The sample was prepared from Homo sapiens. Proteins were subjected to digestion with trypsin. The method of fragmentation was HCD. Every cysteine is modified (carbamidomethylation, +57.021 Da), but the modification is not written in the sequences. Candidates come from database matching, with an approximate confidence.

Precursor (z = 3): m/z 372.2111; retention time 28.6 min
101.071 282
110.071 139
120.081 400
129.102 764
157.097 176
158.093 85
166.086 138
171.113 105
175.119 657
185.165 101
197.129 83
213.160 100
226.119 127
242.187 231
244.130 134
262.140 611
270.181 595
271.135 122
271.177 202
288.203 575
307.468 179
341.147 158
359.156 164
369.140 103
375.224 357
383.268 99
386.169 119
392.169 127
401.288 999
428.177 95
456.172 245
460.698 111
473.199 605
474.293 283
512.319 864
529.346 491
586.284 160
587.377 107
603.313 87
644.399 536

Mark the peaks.
  175.119 y(1) +R
  288.203 y(2) +L
  401.288 y(3) +I
  529.346 y(4) +Q
  244.130 b(2) +DK
  359.156 b(3) +D
  473.199 b(4) +N
  586.284 b(5) +L
  158.093 y(1)-NH3
  271.177 y(2)-NH3
  512.319 y(4)-NH3
  226.119 b(2)-H2O
  341.147 b(3)-H2O
  456.172 b(4)-NH3
  101.071 immonium Q

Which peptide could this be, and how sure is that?
DKDNLQILR
Reliability: 0.99
Next best: none

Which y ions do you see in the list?
y1, y2, y3 and y4.

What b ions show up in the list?
b2, b3, b4 and b5.